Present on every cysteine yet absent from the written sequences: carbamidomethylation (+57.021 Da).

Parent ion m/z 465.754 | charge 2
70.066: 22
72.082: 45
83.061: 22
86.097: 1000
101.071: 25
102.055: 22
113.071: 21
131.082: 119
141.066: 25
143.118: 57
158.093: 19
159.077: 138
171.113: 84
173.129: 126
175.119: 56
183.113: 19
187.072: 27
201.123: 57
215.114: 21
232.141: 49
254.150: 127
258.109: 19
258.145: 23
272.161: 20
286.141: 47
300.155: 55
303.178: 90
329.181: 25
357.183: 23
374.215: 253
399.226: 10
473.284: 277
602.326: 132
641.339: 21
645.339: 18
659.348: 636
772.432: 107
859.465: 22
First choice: ASLGEVAAGR (99%)
Modified residues: none; Formula: C38H67N13O14; Calculated mass: 929.4930 Da; Backbone bonds with an ion: 9 of 9; Species: Paracoccus denitrificans; Precursor neutral mass: 929.493 Da; Residues the ladder does not order: none
Fragment annotation: 72.082 immonium V | 86.097 immonium L/I | 102.055 immonium E | 131.082 a2+ | 141.066 b2-H2O+ | 143.118 int LG-CO | 158.093 y1-NH3+ | 159.077 b2+ | 171.113 int LG | 173.129 int SL-CO | 175.119 y1+ | 183.113 int SL-H2O | 187.072 int GE | 201.123 int SL | 215.114 y2-NH3+ | 232.141 y2+ | 254.150 b3-H2O+ | 258.145 int SLG | 272.161 b3+ | 286.141 int GEV | 300.155 int LGE | 303.178 y3+ | 329.181 b4+ | 374.215 y4+ | 399.226 int LGEV | 473.284 y5+ | 602.326 y6+ | 641.339 y7-H2O+ | 659.348 y7+ | 772.432 y8+ | 859.465 y9+

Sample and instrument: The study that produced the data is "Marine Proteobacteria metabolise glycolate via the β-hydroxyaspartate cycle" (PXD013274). The biological source of the sample is Paracoccus denitrificans PD1222. The sample: strain: PD1222; material: cells; time: mid-exponential phase; extract: SDS lysate, tryptic peptides (SP3). Enzymatic digestion was performed using trypsin. The instrument in this experiment was Q Exactive.